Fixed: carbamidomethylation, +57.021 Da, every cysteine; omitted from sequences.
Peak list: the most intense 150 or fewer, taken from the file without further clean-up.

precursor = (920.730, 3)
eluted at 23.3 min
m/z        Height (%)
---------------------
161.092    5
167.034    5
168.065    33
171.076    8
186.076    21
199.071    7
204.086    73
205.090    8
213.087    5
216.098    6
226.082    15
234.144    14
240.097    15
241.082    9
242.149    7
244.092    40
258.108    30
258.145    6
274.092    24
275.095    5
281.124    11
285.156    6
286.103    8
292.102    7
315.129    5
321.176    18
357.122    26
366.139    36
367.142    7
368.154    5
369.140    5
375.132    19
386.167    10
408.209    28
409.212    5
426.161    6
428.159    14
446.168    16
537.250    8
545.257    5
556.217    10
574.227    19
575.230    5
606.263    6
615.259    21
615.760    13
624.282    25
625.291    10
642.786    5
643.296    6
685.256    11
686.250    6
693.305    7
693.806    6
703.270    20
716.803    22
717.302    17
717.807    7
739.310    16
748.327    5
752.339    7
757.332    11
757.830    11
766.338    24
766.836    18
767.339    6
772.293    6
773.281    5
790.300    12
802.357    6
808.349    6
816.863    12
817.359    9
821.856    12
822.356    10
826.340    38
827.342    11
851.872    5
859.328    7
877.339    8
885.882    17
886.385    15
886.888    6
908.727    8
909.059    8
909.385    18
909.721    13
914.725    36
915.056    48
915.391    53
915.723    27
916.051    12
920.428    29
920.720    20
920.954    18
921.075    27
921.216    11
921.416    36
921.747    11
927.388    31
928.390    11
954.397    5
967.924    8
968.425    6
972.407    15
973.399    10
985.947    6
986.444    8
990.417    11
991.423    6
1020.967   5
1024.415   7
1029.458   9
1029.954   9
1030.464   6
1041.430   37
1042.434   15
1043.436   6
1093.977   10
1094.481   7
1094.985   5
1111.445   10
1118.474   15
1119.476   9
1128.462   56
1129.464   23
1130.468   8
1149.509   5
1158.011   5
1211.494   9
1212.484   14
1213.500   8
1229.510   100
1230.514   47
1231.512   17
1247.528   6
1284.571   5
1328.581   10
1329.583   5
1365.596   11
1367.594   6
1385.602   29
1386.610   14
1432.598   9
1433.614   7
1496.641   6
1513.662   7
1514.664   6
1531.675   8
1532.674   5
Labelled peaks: y3 2+ = 161.09 | a2 = 216.10 | b2-H2O = 226.08 | y2 = 234.14 | internal QE-H2O = 240.10 | internal IQ = 242.15 | b2 = 244.09 | internal QE = 258.11 | internal GVT = 258.15 | internal QGV = 285.16 | internal EQG = 315.13 | y3 = 321.18 | b3-H2O = 357.12 | internal QEQ-H2O = 368.15 | b3 = 375.13 | internal QEQ = 386.17 | y4 = 408.21 | y4 isotope = 409.21 | b4-H2O = 428.16 | b4 = 446.17 | y5 = 537.25 | b5-H2O = 556.22 | b5 = 574.23 | b5 isotope = 575.23 | y12 2+ = 615.26 | y12 2+ isotope = 615.76 | y6 = 624.28 | y6 isotope = 625.29 | b6-H2O = 685.26 | b6-NH3 = 686.25 | y14 2+ = 693.31 | y14 2+ isotope = 693.81 | b6 = 703.27 | y7 = 739.31 | y15-H2O 2+ = 748.33 | y15 2+ = 757.33 | y15 2+ isotope = 757.83 | b7-H2O = 772.29 | b7-NH3 = 773.28 | b7 = 790.30 | y16 2+ = 821.86 | y16 2+ isotope = 822.36 | y8 = 826.34 | y8 isotope = 827.34 | b8-H2O = 859.33 | b8 = 877.34 | y17 2+ = 885.88 | y17 2+ isotope = 886.39 | y17 2+ 2nd isotope = 886.89 | y9-H2O = 909.39 | parent-H2O 3+ = 914.73 | parent-H2O 3+ isotope = 915.06 | parent-H2O 3+ 2nd isotope = 915.39 | parent-H2O 3+ 3rd isotope = 915.72 | y9 = 927.39 | y9 isotope = 928.39 | b9-H2O = 972.41 | y19 2+ = 985.95 | y19 2+ isotope = 986.44 | b9 = 990.42 | b9 isotope = 991.42 | y20 2+ = 1029.46 | y20 2+ isotope = 1029.95 | y20 2+ 2nd isotope = 1030.46 | y10 = 1041.43 | y10 isotope = 1042.43 | y10 2nd isotope = 1043.44 | y21 2+ = 1093.98 | y21 2+ isotope = 1094.48 | y21 2+ 2nd isotope = 1094.99 | y11-NH3 = 1111.45 | b10 = 1118.47 | b10 isotope = 1119.48 | y11 = 1128.46 | y11 isotope = 1129.46 | y11 2nd isotope = 1130.47 | y22 2+ = 1158.01 | y12-H2O = 1211.49 | y12-NH3 = 1212.48 | y12 = 1229.51 | y12 isotope = 1230.51 | y12 2nd isotope = 1231.51 | b11 = 1247.53 | y13 = 1328.58 | y13 isotope = 1329.58 | y14-H2O = 1367.59 | y14 = 1385.60 | y14 isotope = 1386.61 | b13 = 1432.60 | y15-NH3 = 1496.64 | y15 = 1513.66 | y15 isotope = 1514.66 | b14 = 1531.68 | b14 isotope = 1532.67
Sequences that fit:
  ENMAQESSIQEQGVTSNTSDSESSSK (99%)
Calculated mass: 2759.1676 Da | Share of listed intensity explained: 67% | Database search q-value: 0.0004 | Measured neutral mass: 2759.168 Da

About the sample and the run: Proteolysis was carried out with trypsin. The data were collected using HCD fragmentation.